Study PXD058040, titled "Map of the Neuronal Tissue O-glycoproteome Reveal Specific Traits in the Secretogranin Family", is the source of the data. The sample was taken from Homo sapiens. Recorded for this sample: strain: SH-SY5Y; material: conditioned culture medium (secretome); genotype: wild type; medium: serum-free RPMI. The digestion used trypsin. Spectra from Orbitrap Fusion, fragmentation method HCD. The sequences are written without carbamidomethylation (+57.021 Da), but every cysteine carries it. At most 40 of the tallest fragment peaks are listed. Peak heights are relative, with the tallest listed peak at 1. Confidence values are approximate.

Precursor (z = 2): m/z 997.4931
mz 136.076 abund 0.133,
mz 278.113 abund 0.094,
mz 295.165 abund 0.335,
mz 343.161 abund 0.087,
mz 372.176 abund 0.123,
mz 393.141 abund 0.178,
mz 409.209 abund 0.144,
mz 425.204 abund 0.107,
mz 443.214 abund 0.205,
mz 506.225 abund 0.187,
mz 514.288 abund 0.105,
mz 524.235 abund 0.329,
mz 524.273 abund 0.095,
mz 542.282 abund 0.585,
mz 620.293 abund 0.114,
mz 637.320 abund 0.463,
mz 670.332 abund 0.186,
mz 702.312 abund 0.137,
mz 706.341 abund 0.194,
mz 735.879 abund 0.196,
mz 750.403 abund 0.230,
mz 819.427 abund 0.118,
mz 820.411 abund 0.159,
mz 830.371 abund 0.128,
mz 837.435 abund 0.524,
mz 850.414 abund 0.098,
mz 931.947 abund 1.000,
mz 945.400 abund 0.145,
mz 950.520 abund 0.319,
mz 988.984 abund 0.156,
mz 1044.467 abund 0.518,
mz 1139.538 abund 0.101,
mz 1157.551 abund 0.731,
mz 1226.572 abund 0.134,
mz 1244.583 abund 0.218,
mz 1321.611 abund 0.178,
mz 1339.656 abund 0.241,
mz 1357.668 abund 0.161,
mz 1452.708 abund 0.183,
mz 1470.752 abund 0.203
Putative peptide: ELEAVCQDVLSLLDNYL, probability 99%
Chemical formula: C87H140N20O31S | Theoretical neutral mass: 1992.9714 Da | Precursor mass error: +0.1 ppm | Explained intensity: 81% | Cleavages seen: 13 of 16 | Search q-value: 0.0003 | Protein: 14-3-3 protein gamma (YWHAG, P61981) | Position in protein: 92-108 | Protein's organism: Homo sapiens | Measured neutral mass: 1992.972 Da
Identified fragments:
* 1157.551 = b10
* 542.282 = b5
* 837.435 = y7
* 1044.467 = b9
* 637.320 = y5
* 295.165 = y2
* 524.235 = y4
* 950.520 = y8
* 1339.656 = b12-18
* 750.403 = y6
* 1244.583 = b11
* 443.214 = b4
* 1470.752 = b13
* 506.225 = y4-18
* 1452.708 = y12
* 393.141 = internal DNY
* 1357.668 = b12
* 820.411 = y7-17
* 988.984 = precursor-17^2
* 945.400 = b8
* 409.209 = y3
* 702.312 = b6
* 1226.572 = b11-18
* 136.076 = imm(Y)
* 830.371 = b7
* 372.176 = b3
* 819.427 = y7-18
* 620.293 = y5-17
* 425.204 = b4-18
* 514.288 = a5
* 1139.538 = b10-18
* 524.273 = b5-18
* 278.113 = internal NY
* 343.161 = internal QDV